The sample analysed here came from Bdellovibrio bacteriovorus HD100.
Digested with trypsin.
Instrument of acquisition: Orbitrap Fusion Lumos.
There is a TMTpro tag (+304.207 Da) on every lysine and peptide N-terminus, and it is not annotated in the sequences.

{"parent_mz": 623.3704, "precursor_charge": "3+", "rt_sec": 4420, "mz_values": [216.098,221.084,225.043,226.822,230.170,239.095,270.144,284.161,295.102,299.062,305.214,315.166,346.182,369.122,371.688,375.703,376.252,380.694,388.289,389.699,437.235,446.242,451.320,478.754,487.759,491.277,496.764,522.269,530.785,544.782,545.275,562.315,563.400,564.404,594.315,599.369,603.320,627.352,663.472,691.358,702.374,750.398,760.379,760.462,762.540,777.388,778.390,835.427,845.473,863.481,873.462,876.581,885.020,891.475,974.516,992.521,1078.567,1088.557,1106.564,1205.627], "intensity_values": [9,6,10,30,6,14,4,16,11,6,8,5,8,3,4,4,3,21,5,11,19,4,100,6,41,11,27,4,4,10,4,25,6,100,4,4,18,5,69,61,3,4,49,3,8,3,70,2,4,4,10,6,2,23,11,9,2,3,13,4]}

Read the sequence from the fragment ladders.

Precursor: m/z 623.3704; charge: 3+; neutral mass: 1867.089 Da.

y fragments, read from the C-terminus, starting with one water and one proton (19.018):
y1 451.320: +432.302 = K(+304.21)
y2 564.404: +113.084 = L/I
y3 663.472: +99.068 = V
y4 762.540: +99.068 = V
y5 876.581: +114.041 = N
Final y -> MH+: 991.52 = a gap that this step does not resolve

The b series is read from the N-terminus and starts from a proton (1.007):
b? 491.277: +490.270 = a gap that could be W, or A + D, or E + G, after taking off the terminal +304.21
b? 562.315: +71.038 = A
b? 691.358: +129.043 = E
b? 778.390: +87.032 = S
b? 891.475: +113.085 = L/I
b? 992.521: +101.046 = T
b? 1106.564: +114.043 = N
b? 1205.627: +99.063 = V
Last b -> MH+ - H2O (whole peptide): 644.46 = a gap that this step does not resolve

Putting the steps together: {490.270}AESLTNVVLK. This is not a full sequence. L is written for L/I.

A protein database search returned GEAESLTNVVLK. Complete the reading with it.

- [TMTpro]-GE: calculated 490.271, observed 490.270
Whole peptide: calculated 1867.091 Da, measured 1867.089.

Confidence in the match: almost certain, 99%
What each peak is: 451.320 y1; 564.404 y2; 778.390 b5; 663.472 y3; 691.358 b4; 760.379 b5-H2O; 562.315 b3; 891.475 b6; 1106.564 b8; 974.516 b7-H2O; 491.277 b2; 873.462 b6-H2O; 992.521 b7; 216.098 internal-TN; 762.540 y4; 305.214 cleaved tag; 876.581 y5; 315.166 internal-TNV; 750.398 a5; 863.481 a6; 1205.627 b9; 1088.557 b8-H2O; 1078.567 a8